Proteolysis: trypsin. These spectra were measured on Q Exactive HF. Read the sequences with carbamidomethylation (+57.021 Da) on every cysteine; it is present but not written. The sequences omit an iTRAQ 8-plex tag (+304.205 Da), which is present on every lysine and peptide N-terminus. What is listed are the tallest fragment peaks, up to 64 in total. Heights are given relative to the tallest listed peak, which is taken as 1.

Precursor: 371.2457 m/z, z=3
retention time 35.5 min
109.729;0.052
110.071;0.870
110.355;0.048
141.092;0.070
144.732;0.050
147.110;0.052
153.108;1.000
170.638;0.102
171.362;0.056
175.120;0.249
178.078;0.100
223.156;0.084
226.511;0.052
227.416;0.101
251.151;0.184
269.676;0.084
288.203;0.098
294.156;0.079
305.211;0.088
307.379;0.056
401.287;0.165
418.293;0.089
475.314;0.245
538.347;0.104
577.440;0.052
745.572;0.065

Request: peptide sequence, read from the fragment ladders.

The precursor appears at m/z 371.2457 with charge 3+; its neutral mass is 1110.715 Da.

y ladder, read from the C-terminal end, beginning with water plus a proton (19.018):
y1 175.120: +156.102 = R
y2 288.203: +113.083 = L/I
y3 401.287: +113.084 = L/I
y4 538.347: +137.060 = H
Between the last y ion and the whole peptide (MH+): 573.38 = a gap, perhaps L/I + R, after taking off the terminal +304.21

For the b series, read from the N-terminus and start from a proton (1.007):
b1 418.293: +417.286 = L/I with the terminal +304.21
b2 475.314: +57.021 = G

Joining the ladders at b 475.314 and y 538.347: 99.07 = V

Assigned peptide IGVHLIR, theoretical mass 1110.718 Da. Telling L from I takes more than these masses.

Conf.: 99%
Fragment ions:
110.071 → imm H
175.120 → y1
223.156 → internal-HL-CO
251.151 → internal-HL
269.676 → y4^2+
288.203 → y2
294.156 → internal-GVH
305.211 → tag ion
401.287 → y3
418.293 → b1
475.314 → b2
538.347 → y4